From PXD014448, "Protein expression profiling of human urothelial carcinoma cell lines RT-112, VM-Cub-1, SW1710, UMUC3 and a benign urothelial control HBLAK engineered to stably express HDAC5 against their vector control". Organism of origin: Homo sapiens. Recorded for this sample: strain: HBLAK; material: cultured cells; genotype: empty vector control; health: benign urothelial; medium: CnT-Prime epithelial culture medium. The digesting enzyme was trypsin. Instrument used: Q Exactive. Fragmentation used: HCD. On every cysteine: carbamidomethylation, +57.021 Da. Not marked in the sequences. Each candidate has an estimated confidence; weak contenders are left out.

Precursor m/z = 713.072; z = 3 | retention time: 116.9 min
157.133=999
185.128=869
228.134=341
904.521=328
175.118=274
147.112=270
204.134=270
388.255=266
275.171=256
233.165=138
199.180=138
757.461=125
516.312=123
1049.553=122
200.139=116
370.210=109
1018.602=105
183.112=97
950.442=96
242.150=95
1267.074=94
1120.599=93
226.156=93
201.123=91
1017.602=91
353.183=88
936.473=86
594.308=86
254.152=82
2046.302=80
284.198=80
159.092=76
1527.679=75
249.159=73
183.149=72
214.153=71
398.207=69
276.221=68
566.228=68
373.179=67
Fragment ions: 147.112 y1 +K, 204.134 y2 +G, 275.171 y3 +A, 388.255 y4 +L, 516.312 y5 +Q, 757.461 y7 +LQ, 904.521 y8 +F, 1017.602 y9 +L, 185.128 b2 +AL, 284.198 b3 +V, 1120.599 b10, 157.133 a2, 200.139 internal VQ-CO, 214.153 internal LQ-CO, 228.134 internal VQ, 242.150 internal LQ, 370.210 internal LQQ, 1018.602 y9 iso1
ID: ALVQTEDHLLLFLQQLAGK - confident, 99%
Modifications: none
Monoisotopic mass: 2136.1943 Da
Share of listed intensity explained: 68%
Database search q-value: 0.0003
Taxon: Homo sapiens
Precursor neutral mass: 2136.194 Da
Residues whose order the peaks leave open: A1-L2, Q4-L10, L13-Q14